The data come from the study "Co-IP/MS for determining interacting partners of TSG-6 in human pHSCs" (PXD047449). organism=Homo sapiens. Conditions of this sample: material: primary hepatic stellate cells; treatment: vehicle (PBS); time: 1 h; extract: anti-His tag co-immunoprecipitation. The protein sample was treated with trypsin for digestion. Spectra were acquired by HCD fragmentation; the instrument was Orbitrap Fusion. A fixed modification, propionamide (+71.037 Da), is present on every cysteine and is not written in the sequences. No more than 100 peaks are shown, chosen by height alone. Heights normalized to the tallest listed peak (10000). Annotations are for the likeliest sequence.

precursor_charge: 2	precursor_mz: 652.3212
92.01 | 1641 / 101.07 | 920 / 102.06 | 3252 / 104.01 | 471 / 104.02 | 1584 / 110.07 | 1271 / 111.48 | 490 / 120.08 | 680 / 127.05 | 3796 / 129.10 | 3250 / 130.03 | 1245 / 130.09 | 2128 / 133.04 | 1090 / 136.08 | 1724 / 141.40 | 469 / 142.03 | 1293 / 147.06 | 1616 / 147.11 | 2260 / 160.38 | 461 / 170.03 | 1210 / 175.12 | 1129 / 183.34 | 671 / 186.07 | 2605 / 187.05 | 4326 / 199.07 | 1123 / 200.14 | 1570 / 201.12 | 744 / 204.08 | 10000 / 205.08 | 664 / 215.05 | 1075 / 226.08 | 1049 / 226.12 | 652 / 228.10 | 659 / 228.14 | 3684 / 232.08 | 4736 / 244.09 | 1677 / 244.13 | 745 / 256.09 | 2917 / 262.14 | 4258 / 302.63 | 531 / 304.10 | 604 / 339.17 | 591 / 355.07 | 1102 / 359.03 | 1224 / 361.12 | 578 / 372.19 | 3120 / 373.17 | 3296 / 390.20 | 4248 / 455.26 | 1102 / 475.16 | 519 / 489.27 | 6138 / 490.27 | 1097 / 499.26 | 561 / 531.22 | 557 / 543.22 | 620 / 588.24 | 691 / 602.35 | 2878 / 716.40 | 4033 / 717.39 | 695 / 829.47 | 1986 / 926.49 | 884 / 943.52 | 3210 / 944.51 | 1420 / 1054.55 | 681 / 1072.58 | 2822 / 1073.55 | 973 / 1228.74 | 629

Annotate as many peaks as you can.
147.11 is y1, 262.14 is y2, 390.20 is y3, 489.27 is y4, 602.35 is y5, 716.40 is y6, 829.47 is y7, 943.52 is y8, 1072.58 is y9, 232.08 is b2, 361.12 is b3, 475.16 is b4, 588.24 is b5, 129.10 is y1-H2O, 130.09 is y1-NH3, 244.13 is y2-H2O, 372.19 is y3-H2O, 373.17 is y3-NH3, 926.49 is y8-NH3, 1054.55 is y9-H2O, 204.08 is a2, 200.14 is internal NL-CO, 226.08 is internal EN-H2O, 228.14 is internal NL, 244.09 is internal EN, 304.10 is internal CE, 455.26 is internal NLNI, 531.22 is internal CENL, 101.07 is imm. Q, 102.06 is imm. E, 205.08 is a2 13C, 490.27 is y4 13C

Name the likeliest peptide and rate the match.
1) GCENLNIVQDK | 0.99